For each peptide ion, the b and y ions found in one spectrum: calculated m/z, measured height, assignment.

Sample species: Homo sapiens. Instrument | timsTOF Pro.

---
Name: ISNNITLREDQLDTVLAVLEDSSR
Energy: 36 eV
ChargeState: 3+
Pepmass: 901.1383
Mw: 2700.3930
data:
  315.166: 56  # b3
  429.209: 100  # b4
  464.210: 36  # y4
  542.293: 41  # b5
  593.253: 60  # y5
  595.325: 48  # y11++
  642.831: 43  # b11++
  643.341: 16  # b6
  699.373: 53  # b12++
  706.337: 65  # y6
  709.380: 45  # y13++
  756.425: 50  # b7
  756.886: 25  # b13++
  773.410: 51  # y14++
  805.405: 38  # y7
  807.410: 60  # b14++
  856.944: 57  # b15++
  876.442: 87  # y8
  895.444: 44  # y16++
  912.526: 61  # b8
  913.486: 36  # b16++
  949.005: 40  # b17++
  989.526: 18  # y9
  998.539: 24  # b18++
  1030.037: 46  # y18++
  1080.561: 62  # y19++
  1088.595: 17  # y10
  1119.602: 33  # b20++
  1137.103: 33  # y20++
  1156.596: 47  # b10
  1177.116: 32  # b21++
  1189.642: 21  # y11
  1220.632: 23  # b22++
  1251.146: 20  # y22++
  1304.669: 16  # y12

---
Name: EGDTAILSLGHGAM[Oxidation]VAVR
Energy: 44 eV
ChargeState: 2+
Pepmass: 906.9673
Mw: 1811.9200
data:
  274.187: 100  # y2
  345.224: 28  # y3
  403.146: 45  # b4
  444.293: 59  # y4
  474.183: 94  # b5
  587.267: 61  # b6
  591.328: 21  # y5
  662.365: 84  # y6
  700.351: 55  # b7
  719.387: 43  # y7
  787.383: 45  # b8
  856.446: 79  # y8
  900.467: 22  # b9
  913.467: 70  # y9
  957.489: 81  # b10
  1026.551: 66  # y10
  1094.548: 23  # b11
  1113.583: 76  # y11
  1151.569: 26  # b12
  1222.606: 32  # b13
  1226.667: 25  # y12
  1339.751: 10  # y13

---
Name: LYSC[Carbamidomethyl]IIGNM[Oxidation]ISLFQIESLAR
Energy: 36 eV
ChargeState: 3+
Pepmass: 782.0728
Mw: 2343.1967
data:
  277.155: 35  # b2
  344.703: 63  # y6++
  359.240: 49  # y3
  446.272: 69  # y4
  482.267: 9  # y8++
  524.217: 21  # b4
  575.315: 100  # y5
  637.301: 33  # b5
  688.399: 78  # y6
  750.385: 46  # b6
  816.457: 49  # y7
  854.459: 18  # y15++
  921.450: 32  # b8
  963.526: 56  # y8
  1068.485: 10  # b9
  1076.610: 39  # y9
  1163.642: 28  # y10
  1181.569: 19  # b10
  1276.726: 26  # y11
  1381.685: 8  # b12

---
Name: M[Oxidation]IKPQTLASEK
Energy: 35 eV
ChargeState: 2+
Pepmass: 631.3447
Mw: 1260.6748
data:
  261.127: 36  # b2
  363.187: 34  # y3
  389.222: 20  # b3
  434.225: 31  # y4
  547.309: 30  # y5
  614.333: 24  # b5
  648.356: 25  # y6
  715.381: 29  # b6
  776.415: 26  # y7
  828.465: 19  # b7
  873.468: 100  # y8
  899.502: 26  # b8
  986.534: 12  # b9
  1001.563: 28  # y9
  1114.647: 28  # y10
  1115.577: 5  # b10

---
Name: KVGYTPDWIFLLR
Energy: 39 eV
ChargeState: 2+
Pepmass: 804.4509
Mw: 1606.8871
data:
  228.171: 38  # b2
  288.203: 65  # y2
  401.287: 12  # y3
  448.255: 51  # b4
  548.355: 28  # y4
  549.303: 59  # b5
  646.356: 23  # b6
  661.440: 20  # y5
  761.383: 29  # b7
  847.519: 16  # y6
  947.462: 36  # b8
  962.546: 23  # y7
  1059.599: 100  # y8
  1060.546: 25  # b9
  1160.646: 29  # y9
  1207.615: 23  # b10
  1320.699: 25  # b11
  1323.710: 13  # y10
  1380.731: 61  # y11
  1433.783: 13  # b12
  1479.799: 7  # y12

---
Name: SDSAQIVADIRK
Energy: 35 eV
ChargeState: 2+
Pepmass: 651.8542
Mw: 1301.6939
data:
  303.214: 32  # y2
  361.135: 35  # b4
  416.298: 100  # y3
  531.325: 21  # y4
  602.278: 5  # b6
  602.362: 33  # y5
  701.430: 5  # y6
  814.515: 43  # y7
  942.573: 18  # y8
  1100.642: 13  # y10
  1156.596: 12  # b11

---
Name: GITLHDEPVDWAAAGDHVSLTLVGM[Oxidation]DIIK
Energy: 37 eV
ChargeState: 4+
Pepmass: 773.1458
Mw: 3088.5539
data:
  373.281: 96  # y3
  396.220: 83  # y7++
  432.217: 30  # b8++
  488.308: 57  # y4
  503.286: 27  # y9++
  522.303: 33  # b5
  635.343: 24  # y5
  637.330: 83  # b6
  692.365: 48  # y6
  766.373: 65  # b7
  767.370: 65  # b15++
  791.433: 48  # y7
  807.432: 66  # y15++
  878.469: 100  # y17++
  893.413: 13  # b17++
  904.517: 65  # y8
  913.988: 78  # y18++
  962.494: 51  # b9
  986.463: 13  # b19++
  1005.565: 47  # y9
  1043.005: 69  # b20++
  1077.521: 40  # b10
  1093.529: 60  # b21++
  1150.071: 75  # b22++
  1205.681: 69  # y11
  1334.638: 24  # b12

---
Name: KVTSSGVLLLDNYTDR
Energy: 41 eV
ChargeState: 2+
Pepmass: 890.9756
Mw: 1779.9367
data:
  228.171: 53  # b2
  329.218: 91  # b3
  554.257: 82  # y4
  560.304: 68  # b6
  659.372: 100  # b7
  772.456: 45  # b8
  783.327: 59  # y6
  885.540: 68  # b9
  896.411: 56  # y7
  1009.495: 32  # y8
  1113.651: 45  # b11
  1221.647: 11  # y10

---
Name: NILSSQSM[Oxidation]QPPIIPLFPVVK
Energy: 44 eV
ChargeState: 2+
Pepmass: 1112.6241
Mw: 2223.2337
data:
  341.218: 24  # b3
  428.250: 42  # b4
  442.302: 63  # y4
  589.371: 35  # y5
  643.341: 16  # b6
  730.373: 40  # b7
  799.508: 100  # y7
  877.408: 19  # b8
  912.592: 15  # y8
  1005.467: 23  # b9
  1102.520: 6  # b10
  1219.781: 21  # y11
  1312.657: 26  # b12
  1425.741: 28  # b13